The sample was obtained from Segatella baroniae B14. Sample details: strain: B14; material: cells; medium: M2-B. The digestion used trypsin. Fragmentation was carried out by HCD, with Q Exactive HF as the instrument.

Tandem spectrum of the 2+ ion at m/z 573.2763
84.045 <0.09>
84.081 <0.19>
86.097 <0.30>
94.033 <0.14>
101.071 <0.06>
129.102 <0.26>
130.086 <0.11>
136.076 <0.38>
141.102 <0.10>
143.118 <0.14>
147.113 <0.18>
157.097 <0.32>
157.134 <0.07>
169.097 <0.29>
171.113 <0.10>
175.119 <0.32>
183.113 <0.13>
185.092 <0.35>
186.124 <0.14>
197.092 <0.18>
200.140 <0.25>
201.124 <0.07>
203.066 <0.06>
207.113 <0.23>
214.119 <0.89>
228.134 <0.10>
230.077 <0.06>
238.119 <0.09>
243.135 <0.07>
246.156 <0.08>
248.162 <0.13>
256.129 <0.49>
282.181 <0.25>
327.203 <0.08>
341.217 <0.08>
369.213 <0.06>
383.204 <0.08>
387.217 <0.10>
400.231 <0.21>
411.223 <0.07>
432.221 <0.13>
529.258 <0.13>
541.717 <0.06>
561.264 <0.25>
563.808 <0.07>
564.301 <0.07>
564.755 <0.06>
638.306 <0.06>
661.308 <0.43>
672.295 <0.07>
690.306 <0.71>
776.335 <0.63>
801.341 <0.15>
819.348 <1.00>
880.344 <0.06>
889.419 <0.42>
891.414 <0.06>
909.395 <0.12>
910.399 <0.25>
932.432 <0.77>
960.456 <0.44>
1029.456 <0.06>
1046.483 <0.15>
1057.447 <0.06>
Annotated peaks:
  175.119 y1
  432.221 y3
  561.264 y4
  690.306 y5
  819.348 y6
  932.432 y7
  1046.483 y8
  214.119 b2
  327.203 b3
  672.295 y5-H2O
  801.341 y6-H2O
  1029.456 y8-NH3
  197.092 b2-NH3
  186.124 a2
  84.045 E-H2O immonium
  86.097 L/I immonium
  101.071 Q immonium
Candidate: VNIEEEQER
Estimated probability: 99%
Mods: none
Elemental formula: C46H76N14O20
Matched intensity: 40%
Bonds covered: 7 of 8
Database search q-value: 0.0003
Protein's organism: Segatella baroniae